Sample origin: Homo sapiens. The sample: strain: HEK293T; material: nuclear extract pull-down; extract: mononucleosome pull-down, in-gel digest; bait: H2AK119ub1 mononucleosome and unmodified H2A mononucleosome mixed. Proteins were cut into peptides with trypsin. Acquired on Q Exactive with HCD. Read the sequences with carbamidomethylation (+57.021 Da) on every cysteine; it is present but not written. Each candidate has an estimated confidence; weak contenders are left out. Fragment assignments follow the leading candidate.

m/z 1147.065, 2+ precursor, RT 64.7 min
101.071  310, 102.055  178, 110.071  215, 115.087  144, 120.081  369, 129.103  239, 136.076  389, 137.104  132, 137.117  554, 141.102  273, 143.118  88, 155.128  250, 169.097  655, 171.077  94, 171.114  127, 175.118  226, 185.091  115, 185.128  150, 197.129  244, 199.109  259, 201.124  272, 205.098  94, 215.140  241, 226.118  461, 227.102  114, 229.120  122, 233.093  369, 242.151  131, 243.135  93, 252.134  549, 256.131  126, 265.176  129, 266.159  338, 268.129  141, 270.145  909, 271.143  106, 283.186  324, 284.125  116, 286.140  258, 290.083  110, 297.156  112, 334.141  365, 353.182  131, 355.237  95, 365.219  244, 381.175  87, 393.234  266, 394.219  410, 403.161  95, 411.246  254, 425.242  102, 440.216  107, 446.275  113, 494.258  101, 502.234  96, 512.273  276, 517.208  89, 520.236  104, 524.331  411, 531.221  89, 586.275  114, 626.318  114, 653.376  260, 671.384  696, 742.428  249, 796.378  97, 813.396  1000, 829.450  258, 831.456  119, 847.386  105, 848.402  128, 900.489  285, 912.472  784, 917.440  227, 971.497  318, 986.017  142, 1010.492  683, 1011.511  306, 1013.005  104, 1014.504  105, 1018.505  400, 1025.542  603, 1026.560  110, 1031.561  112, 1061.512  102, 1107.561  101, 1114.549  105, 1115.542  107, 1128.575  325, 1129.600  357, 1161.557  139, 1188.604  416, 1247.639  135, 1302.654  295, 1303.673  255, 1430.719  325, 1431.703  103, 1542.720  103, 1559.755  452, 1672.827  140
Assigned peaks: 813.396: y6; 270.145: internal TPA; 912.472: y7; 1025.542: y8; 137.117: y1-H2O; 252.134: internal TPA-H2O; 1559.755: y12; 1188.604: y9; 524.331: y4; 394.219: y3-NH3; 136.076: immonium Y; 233.093: b2-H2O; 334.141: b3-H2O; 266.159: y2-NH3; 1430.719: y11; 283.186: y2; 971.497: y16 2+; 101.071: immonium Q; 1302.654: y10; 512.273: internal PATLE; 393.234: y3-H2O; 653.376: y5; 286.140: internal STP; 411.246: y3; 155.128: y1; 102.055: immonium E; 268.129: internal STP-H2O; 1672.827: y13; 265.176: y2-H2O; 1013.005: y17-H2O 2+; 520.236: b5; 1542.720: y12-NH3; 796.378: y6-NH3; 502.234: b5-H2O; 531.221: internal CELQ
Call: YSTPATLEQNYIVCELQQK[Label:13C(6)15N(2)]
Confidence: confident, 99%
Runners-up: none found
Modified residues: a heavy SILAC label on K19; Calculated mass: 2292.1187 Da; Intensity explained: 49%; Bonds covered: 15 of 18; Protein: Probable ATP-dependent RNA helicase DDX10 (DDX10, Q13206); Species: Homo sapiens; Precursor neutral mass: 2292.115 Da; Residues whose order the peaks leave open: Y1-T3, P4-A5